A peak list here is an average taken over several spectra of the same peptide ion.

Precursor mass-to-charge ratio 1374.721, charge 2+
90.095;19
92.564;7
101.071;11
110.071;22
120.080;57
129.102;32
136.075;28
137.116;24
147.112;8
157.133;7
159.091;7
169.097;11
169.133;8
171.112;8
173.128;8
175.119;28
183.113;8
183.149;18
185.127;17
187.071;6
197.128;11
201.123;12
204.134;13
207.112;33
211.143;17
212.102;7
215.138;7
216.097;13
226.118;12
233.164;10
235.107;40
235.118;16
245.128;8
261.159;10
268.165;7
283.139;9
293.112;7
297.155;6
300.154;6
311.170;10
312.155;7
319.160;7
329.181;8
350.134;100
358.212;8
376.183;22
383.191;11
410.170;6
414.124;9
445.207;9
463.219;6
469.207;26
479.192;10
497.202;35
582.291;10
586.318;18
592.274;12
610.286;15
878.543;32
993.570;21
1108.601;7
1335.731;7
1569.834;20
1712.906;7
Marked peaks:
* 175.119 = y1
* 878.543 = y7
* 993.570 = y8
* 1335.731 = y11
* 1569.834 = y13
* 235.107 = b2
* 350.134 = b3
* 497.202 = b4
* 610.286 = b5
* 479.192 = b4-H2O
* 592.274 = b5-H2O
* 207.112 = a2
* 469.207 = a4
* 582.291 = a5
* 169.097 = internal AP
* 171.112 = internal VA
* 173.128 = internal TV-CO
* 183.113 = internal TV-H2O
* 197.128 = internal TL-H2O
* 201.123 = internal TV
* 215.138 = internal TL
* 216.097 = internal NT
* 233.164 = internal FI-CO
* 235.118 = internal PH
* 261.159 = internal FI
* 311.170 = internal LNT-H2O
* 329.181 = internal LNT
* 376.183 = internal DFI
* 410.170 = internal FDF
* 110.071 = immonium H
* 120.080 = immonium F
Rank 1: SFDFILNTVAAPHNLDDFTTLLKR
Match probability: 90%
PTMs: none
Formula: C126H194N32O37
Theoretical neutral mass: 2747.4283 Da
Bonds covered: 9 of 23
Protein: Aldehyde reductase YahK (yahK, P75691)
Residues: 237-260
Species: Escherichia coli
Residues whose order the peaks leave open: S1-F2, L6-A11, P12-H13, N14-D16, F18-K23

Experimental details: Biological source: Escherichia coli. The method of fragmentation was HCD.